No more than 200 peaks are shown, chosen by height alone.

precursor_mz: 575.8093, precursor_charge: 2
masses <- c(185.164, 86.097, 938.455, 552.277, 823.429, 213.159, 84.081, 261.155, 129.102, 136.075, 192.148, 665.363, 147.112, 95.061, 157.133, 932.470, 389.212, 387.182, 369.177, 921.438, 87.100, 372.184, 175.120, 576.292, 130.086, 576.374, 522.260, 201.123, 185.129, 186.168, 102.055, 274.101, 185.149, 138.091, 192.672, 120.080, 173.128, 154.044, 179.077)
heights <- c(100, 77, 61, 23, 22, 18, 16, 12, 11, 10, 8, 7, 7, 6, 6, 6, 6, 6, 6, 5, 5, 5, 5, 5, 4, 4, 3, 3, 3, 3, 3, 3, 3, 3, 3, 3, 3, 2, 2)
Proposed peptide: VIDGTLYQNK
Estimated confidence: 0.99
Mods: none; Error: +0.9 ppm; Bond coverage: 7 of 9; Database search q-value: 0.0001; Organism: Flavobacterium johnsoniae; Neutral mass: 1149.604 Da
Explained peaks: 84.081 -> imm(K-NH3) | 86.097 -> imm(L/I) | 87.100 -> imm(L/I) iso1 | 129.102 -> y1-H2O | 130.086 -> y1-NH3 | 136.075 -> imm(Y) | 147.112 -> y1 | 185.164 -> a2 | 186.168 -> a2 iso1 | 213.159 -> b2 | 261.155 -> y2 | 274.101 -> internal DGT | 372.184 -> y3-NH3 | 389.212 -> y3 | 552.277 -> y4 | 665.363 -> y5 | 823.429 -> y7 | 921.438 -> y8-NH3 | 938.455 -> y8

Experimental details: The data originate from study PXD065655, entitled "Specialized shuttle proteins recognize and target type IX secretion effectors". The material is from Flavobacterium johnsoniae. Conditions of this sample: strain: CJ1827 (streptomycin-resistant derivative of ATCC 17061); material: cell lysate; medium: Casitone Yeast Extract (CYE); extract: anti-GFP co-immunoprecipitation after DSSO cross-linking. Proteolysis was carried out with trypsin. Instrument used: Q Exactive Plus. Charge deconvolution was applied to those fragments whose charge was readable.